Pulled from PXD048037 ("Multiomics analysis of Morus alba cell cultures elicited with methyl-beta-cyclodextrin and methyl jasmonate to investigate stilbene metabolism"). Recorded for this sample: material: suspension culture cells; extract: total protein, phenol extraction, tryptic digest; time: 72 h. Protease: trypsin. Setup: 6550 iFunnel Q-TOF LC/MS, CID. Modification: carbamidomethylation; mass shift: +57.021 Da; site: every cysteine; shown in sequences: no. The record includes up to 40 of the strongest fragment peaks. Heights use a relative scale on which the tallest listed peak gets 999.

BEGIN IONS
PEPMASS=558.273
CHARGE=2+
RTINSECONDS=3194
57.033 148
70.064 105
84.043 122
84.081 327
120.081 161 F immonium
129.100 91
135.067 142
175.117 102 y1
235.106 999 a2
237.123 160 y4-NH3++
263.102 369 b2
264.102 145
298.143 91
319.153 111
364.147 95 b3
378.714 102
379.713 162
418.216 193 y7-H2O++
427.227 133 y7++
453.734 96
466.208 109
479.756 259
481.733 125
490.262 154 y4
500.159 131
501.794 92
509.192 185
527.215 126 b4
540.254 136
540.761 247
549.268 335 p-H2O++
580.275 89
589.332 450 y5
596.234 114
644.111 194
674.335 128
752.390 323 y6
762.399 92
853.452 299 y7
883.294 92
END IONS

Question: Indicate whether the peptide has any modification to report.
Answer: Modifications to report: none.

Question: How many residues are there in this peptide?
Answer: Residue count: 9.

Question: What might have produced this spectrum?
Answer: DFTYVDLSR
P(correct): 99%